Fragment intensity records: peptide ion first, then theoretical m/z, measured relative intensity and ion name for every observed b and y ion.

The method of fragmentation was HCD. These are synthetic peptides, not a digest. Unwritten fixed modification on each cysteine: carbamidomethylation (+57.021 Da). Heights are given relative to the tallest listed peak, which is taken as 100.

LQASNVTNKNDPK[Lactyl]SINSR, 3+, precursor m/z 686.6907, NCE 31
175.119 , 21 = y1
242.150 , 69 = b2
262.151 , 1 = y2
313.187 , 21 = b3
376.194 , 4 = y3
400.219 , 4 = b4
437.243 , 26 = y7++
489.278 , 10 = y4
494.757 , 4 = y8++
576.310 , 16 = y5
593.297 , 1 = b11++
613.330 , 6 = b6
615.826 , 4 = y10++
672.847 , 6 = y11++
714.378 , 7 = b7
723.371 , 26 = y12++
772.905 , 7 = y13++
776.426 , 4 = y6
829.926 , 3 = y14++
873.479 , 100 = y7
908.961 , 69 = y16++
956.516 , 1 = b9
972.990 , 2 = y17++
988.506 , 11 = y8
1102.549 , 7 = y9
1185.586 , 6 = b11
1230.644 , 4 = y10
1282.639 , 2 = b12
1344.687 , 2 = y11
1445.734 , 1 = y12

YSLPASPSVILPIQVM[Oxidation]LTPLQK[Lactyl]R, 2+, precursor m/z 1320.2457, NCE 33
175.119 , 45 = y1
713.430 , 96 = y5
1511.861 , 100 = y12
1624.945 , 37 = y13

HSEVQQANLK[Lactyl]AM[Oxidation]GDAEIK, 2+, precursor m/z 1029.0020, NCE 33
147.113 , 50 = y1
225.098 , 100 = b2
260.197 , 26 = y2
354.141 , 66 = b3
453.209 , 61 = b4
460.277 , 33 = y4
581.268 , 32 = b5
632.325 , 39 = y6
709.326 , 26 = b6
780.363 , 43 = b7
1207.607 , 37 = b10

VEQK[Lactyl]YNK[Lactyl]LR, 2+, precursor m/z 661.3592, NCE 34
175.119 , 93 = y1
229.118 , 32 = b2
288.203 , 24 = y2
357.177 , 14 = b3
488.319 , 14 = y3
557.293 , 8 = b4
602.362 , 44 = y4
765.425 , 100 = y5
965.541 , 72 = y6
1093.600 , 56 = y7
1222.643 , 11 = y8

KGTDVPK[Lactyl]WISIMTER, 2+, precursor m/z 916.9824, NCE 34
175.119 , 13 = y1
186.124 , 4 = b2
287.171 , 5 = b3
304.162 , 1 = y2
402.198 , 16 = b4
405.209 , 3 = y3
501.267 , 16 = b5
536.250 , 4 = y4
649.334 , 3 = y5
666.853 , 6 = y10++
736.366 , 11 = y6
798.436 , 3 = b7
849.450 , 13 = y7
984.515 , 1 = b8
1035.529 , 14 = y8
1097.599 , 1 = b9
1235.645 , 7 = y9
1332.698 , 100 = y10
1431.766 , 10 = y11
1546.793 , 4 = y12
1647.841 , 2 = y13
1704.863 , 5 = y14

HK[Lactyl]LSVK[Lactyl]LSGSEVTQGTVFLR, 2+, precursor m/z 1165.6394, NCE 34
175.119 , 100 = y1
288.203 , 8 = y2
338.182 , 60 = b2
451.266 , 17 = b3
538.298 , 40 = b4
637.367 , 30 = b5
837.483 , 14 = b6
1149.626 , 15 = y10
1493.796 , 12 = y14

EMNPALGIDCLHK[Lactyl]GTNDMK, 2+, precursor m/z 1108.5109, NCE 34
147.113 , 39 = y1
261.090 , 50 = b2
278.153 , 75 = y2
375.133 , 50 = b3
665.292 , 75 = y6
865.408 , 82 = y7
1002.467 , 100 = y8

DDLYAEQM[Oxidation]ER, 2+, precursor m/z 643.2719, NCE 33
175.119 , 15 = y1
231.061 , 48 = b2
304.162 , 8 = y2
344.145 , 53 = b3
354.653 , 1 = y5++
390.171 , 1 = y6++
451.197 , 10 = y3
471.703 , 4 = y7++
507.209 , 5 = b4
578.246 , 2 = b5
579.255 , 23 = y4
707.288 , 1 = b6
708.298 , 48 = y5
779.335 , 100 = y6
835.347 , 1 = b7
942.399 , 61 = y7
1055.483 , 4 = y8

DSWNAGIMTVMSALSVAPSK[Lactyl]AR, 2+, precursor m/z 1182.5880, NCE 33
175.119 , 19 = y1
246.156 , 6 = y2
503.188 , 11 = b4
574.226 , 21 = b5
630.357 , 94 = y5
631.247 , 15 = b6
701.394 , 100 = y6
744.331 , 13 = b7
800.462 , 25 = y7
887.495 , 61 = y8
1000.579 , 38 = y9
1071.616 , 31 = y10
1158.648 , 48 = y11
1289.688 , 92 = y12
1388.757 , 40 = y13
1489.804 , 36 = y14
1620.845 , 63 = y15
1790.950 , 22 = y17

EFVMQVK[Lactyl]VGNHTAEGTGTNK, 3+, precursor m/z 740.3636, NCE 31
147.113 , 44 = y1
261.156 , 14 = y2
277.118 , 100 = b2
353.672 , 2 = y7++
376.187 , 52 = b3
419.225 , 20 = y4
508.244 , 13 = y10++
565.265 , 5 = y11++
577.294 , 29 = y6
593.776 , 17 = y12++
635.286 , 9 = b5
643.310 , 47 = y13++
671.335 , 7 = b11++
706.337 , 22 = y7
734.354 , 23 = b6
743.368 , 57 = y14++
777.374 , 16 = y8
792.902 , 90 = y15++
856.932 , 47 = y16++
878.421 , 29 = y9
922.452 , 35 = y17++
929.444 , 1 = b17++
971.986 , 19 = y18++
1015.480 , 5 = y10
1036.989 , 1 = b19++
1129.523 , 5 = y11
1186.545 , 33 = y12
1285.613 , 18 = y13
1485.729 , 5 = y14
1584.798 , 4 = y15